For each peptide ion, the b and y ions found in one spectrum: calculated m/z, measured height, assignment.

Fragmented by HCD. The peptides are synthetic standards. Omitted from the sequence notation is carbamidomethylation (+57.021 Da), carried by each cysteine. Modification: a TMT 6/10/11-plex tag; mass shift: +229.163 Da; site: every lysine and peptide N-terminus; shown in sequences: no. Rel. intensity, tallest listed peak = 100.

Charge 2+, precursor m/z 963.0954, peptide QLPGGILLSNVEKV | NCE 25
358.229 31 b1+
471.313 100 b2+
475.344 16 y2+
604.387 7 y3+
682.409 3 b5+
703.455 3 y4+
727.943 11 y12++
784.485 12 y13++
795.493 12 b6+
817.498 6 y5+
904.556 53 b13++
908.577 7 b7+
1017.614 10 y7+
1021.661 10 b8+
1108.693 3 b9+
1130.698 8 y8+
1222.736 2 b10+
1243.782 3 y9+
1450.847 7 b12+
1454.878 52 y12+
1567.962 6 y13+

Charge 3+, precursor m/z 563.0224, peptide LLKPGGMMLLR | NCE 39
175.119 84 y1+
288.203 3 y2+
343.254 37 b1+
401.287 5 y3+
407.302 56 b3++
437.736 5 y8++
456.338 21 b2+
484.339 3 b5++
512.850 15 b6++
532.328 2 y4+
578.370 71 b7++
616.364 22 y9++
643.890 100 b8++
672.906 36 y10++
700.432 47 b9++
720.390 5 y6+
756.974 16 b10++
777.411 9 y7+
813.596 3 b3+
874.464 78 y8+

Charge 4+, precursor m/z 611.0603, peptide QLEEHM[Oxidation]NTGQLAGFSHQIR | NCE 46
120.081 69 imm. F
175.119 43 y1+
277.164 23 y4++
288.203 20 y2+
320.680 6 y5++
358.229 51 b1+
416.262 34 y3+
433.732 85 b5++
458.243 5 y8++
471.313 35 b2+
507.250 22 b6++
553.320 31 y4+
564.271 18 b7++
600.355 65 b3+
614.795 6 b8++
640.353 42 y5+
643.306 17 b9++
707.335 15 b10++
729.398 100 b4+
787.421 14 y6+
844.442 48 y7+
866.457 22 b5+
915.480 31 y8+
1028.564 8 y9+

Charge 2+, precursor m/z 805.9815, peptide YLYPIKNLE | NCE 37
393.234 61 b1+
506.318 73 b2+
553.326 3 y7++
618.891 16 b6++
669.381 64 b3+
675.913 35 b7++
732.445 41 y4+
766.434 5 b4+
845.529 10 y5+
879.518 12 b5+
942.582 100 y6+
1105.646 33 y7+
1218.729 16 y8+

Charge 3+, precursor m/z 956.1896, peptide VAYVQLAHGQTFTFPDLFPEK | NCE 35
301.689 1 y3++
329.239 11 b1+
376.276 23 y1+
400.276 8 b2+
505.318 4 y2+
537.805 1 y7++
556.327 19 b8++
563.339 13 b3+
584.837 23 b9++
602.371 100 y3+
611.339 2 y8++
648.867 39 b10++
662.407 15 b4+
699.391 20 b11++
749.440 26 y4+
772.925 14 b12++
790.466 27 b5+
823.449 17 b13++
862.524 21 y5+
896.983 14 b14++
903.550 26 b6+
946.991 6 y14++
974.587 46 b7+
977.551 6 y6+
1003.023 9 b16++
1059.565 4 b17++
1074.603 70 y7+
1111.646 8 b8+
1133.099 2 b18++
1168.668 2 b9+
1221.672 14 y8+
1322.719 10 y9+
1469.788 5 y10+
1570.835 3 y11+

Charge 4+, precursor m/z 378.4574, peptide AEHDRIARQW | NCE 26
205.097 6 y1+
284.158 12 b3++
301.207 42 b1+
341.672 6 b4++
361.193 33 y8+++
393.558 15 b8+++
415.243 21 y6++
419.722 6 b5++
430.250 82 b2+
436.244 24 b9+++
472.757 100 y7++
511.783 6 b7++
541.286 67 y8++
560.294 9 y4+
567.309 6 b3+
589.833 6 b8++
605.807 9 y9++
673.378 9 y5+
682.336 3 b4+

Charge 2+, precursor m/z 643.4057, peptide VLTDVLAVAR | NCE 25
175.119 42 y1+
246.156 6 y2+
329.239 78 b1+
416.262 6 y4+
442.323 27 b2+
529.346 6 y5+
543.370 9 b3+
628.414 96 y6+
658.397 100 b4+
743.441 7 y7+
757.466 12 b5+
844.489 15 y8+
870.550 9 b6+
941.587 14 b7+
957.573 33 y9+
1040.655 8 b8+
1111.692 15 b9+

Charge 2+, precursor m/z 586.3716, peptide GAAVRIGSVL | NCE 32
132.102 13 y1+
231.170 43 y2+
287.192 37 b1+
342.721 93 b5++
358.229 26 b2+
399.263 12 b6++
427.774 21 b7++
429.266 46 b3+
471.290 46 b8++
488.308 6 y5+
520.824 100 b9++
528.334 51 b4+
644.409 12 y6+
743.477 12 y7+
814.515 17 y8+
885.552 16 y9+

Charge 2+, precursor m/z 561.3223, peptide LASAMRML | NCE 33
132.102 8 y1+
263.142 18 y2+
343.254 36 b1+
414.291 18 b2+
419.243 2 y3+
430.255 100 b6++
495.775 20 b7++
501.323 12 b3+
550.284 4 y4+
572.361 54 b4+
621.321 3 y5+
703.401 19 b5+
708.353 17 y6+
779.390 44 y7+

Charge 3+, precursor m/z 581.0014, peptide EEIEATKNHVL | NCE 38
132.102 2 y1+
231.170 4 y2+
359.213 4 b1+
368.229 5 y3+
482.272 1 y4+
488.255 13 b2+
601.339 13 b3+
630.366 30 b7++
687.387 100 b8++
730.382 14 b4+
755.917 13 b9++
801.419 6 b5+
902.467 1 b6+

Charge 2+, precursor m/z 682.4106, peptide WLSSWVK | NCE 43
376.276 100 y1+
416.250 98 b1+
475.344 44 y2+
529.334 37 b2+
616.366 25 b3+
661.423 18 y3+
703.398 30 b4+
748.456 17 y4+
835.488 26 y5+
889.477 12 b5+
948.572 17 y6+
988.545 8 b6+